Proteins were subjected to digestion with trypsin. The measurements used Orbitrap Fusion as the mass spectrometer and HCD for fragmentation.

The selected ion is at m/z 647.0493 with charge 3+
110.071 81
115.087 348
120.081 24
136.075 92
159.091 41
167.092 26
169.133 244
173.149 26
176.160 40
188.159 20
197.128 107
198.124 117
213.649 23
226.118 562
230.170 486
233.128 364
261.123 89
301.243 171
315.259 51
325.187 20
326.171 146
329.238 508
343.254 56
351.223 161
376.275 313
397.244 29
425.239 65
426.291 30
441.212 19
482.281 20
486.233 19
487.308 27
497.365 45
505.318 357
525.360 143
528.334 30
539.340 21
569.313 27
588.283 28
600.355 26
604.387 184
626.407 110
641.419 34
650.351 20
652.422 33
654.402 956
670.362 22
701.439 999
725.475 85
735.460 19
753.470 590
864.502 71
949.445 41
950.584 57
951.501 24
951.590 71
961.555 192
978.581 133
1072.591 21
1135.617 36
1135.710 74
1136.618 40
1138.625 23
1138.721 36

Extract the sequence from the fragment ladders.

The precursor's neutral mass is 1938.126 Da, given m/z 647.0493 and charge 3+.

y ladder, read from the C-terminal end, beginning with water plus a proton (19.018):
y1 376.275: +357.257 = K(+229.16)
y2 505.318: +129.043 = E
y3 604.387: +99.069 = V
y4 701.439: +97.052 = P
y5 864.502: +163.063 = Y
y6 961.555: +97.053 = P
From the final y ion to the full peptide (MH+): 977.58 = an unassigned stretch

The b series is read from the N-terminus and starts from a proton (1.007):
b1 329.238: +328.231 = V with the terminal +229.16
b2 426.291: +97.053 = P
b3 525.360: +99.069 = V
b4 654.402: +129.042 = E
b5 753.470: +99.068 = V
b7 978.581: +225.111 = a mass that would fit P + Q

Result: (+229.16)-VPVEV{225.111}PYPVEK(+229.16), incomplete where a mass is shown.

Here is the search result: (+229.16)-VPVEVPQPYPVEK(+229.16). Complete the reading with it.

- PQ: calculated 225.111, observed 225.111
The whole peptide comes to 1938.123 Da, against 1938.126 measured.

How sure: 0.99
Interpreted peaks: 376.28 [y1] | 505.32 [y2] | 604.39 [y3] | 701.44 [y4] | 351.22 [y4^2] | 864.50 [y5] | 961.56 [y6] | 329.24 [b1] | 426.29 [b2] | 525.36 [b3] | 654.40 [b4] | 753.47 [b5] | 978.58 [b7] | 487.31 [y2-H2O] | 1072.59 [y7-NH3] | 735.46 [b5-H2O] | 301.24 [a1] | 497.37 [a3] | 626.41 [a4] | 725.48 [a5] | 950.58 [a7] | 169.13 [int(PV-CO)] | 197.13 [int(PV)] | 198.12 [int(PQ-CO)] | 226.12 [int(PQ)] | 233.13 [int(PY-CO)] | 261.12 [int(PY)] | 325.19 [int(VPQ)] | 326.17 [int(PVE)] | 425.24 [int(PVEV)] | 486.23 [int(PQPY)] | 650.35 [int(PVEVPQ)] | 136.08 [Imm-Y] | 230.17 [intact tag]